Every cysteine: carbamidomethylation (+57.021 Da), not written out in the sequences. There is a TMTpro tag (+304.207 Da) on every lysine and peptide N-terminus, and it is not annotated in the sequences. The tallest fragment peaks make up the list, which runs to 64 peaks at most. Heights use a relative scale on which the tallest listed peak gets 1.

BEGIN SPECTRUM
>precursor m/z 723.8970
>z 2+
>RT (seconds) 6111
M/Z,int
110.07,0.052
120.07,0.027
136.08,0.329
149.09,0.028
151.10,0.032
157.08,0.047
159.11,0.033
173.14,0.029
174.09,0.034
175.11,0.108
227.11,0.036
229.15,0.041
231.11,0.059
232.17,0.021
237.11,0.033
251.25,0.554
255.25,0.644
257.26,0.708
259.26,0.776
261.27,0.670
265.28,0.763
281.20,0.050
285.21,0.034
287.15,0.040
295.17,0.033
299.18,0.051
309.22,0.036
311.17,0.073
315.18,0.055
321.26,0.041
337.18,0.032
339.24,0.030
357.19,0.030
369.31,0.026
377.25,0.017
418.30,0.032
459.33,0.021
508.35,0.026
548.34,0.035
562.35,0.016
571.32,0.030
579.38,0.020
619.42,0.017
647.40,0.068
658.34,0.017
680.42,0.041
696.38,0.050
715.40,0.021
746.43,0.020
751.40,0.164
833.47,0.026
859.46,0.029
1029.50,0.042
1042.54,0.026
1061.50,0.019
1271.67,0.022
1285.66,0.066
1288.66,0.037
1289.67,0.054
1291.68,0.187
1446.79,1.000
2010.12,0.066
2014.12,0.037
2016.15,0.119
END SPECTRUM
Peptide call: IYDYNSVIR (confidence 90%)
Mods: only the fixed ones
Theoretical neutral mass: 1445.7839 Da
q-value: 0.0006
Peak annotations:
- 751.40: y6
- 1029.50: y8
- 418.30: b1
- 696.38: b3
- 859.46: b4
- 571.32: y5-NH3
- 715.40: prec-NH3²⁺
- 1446.79: prec
- 136.08: imm(Y)

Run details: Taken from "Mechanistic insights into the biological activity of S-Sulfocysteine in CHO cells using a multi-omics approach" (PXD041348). Sample: Cricetulus griseus. Protease: trypsin. The experiment used timsTOF Pro as its mass spectrometer.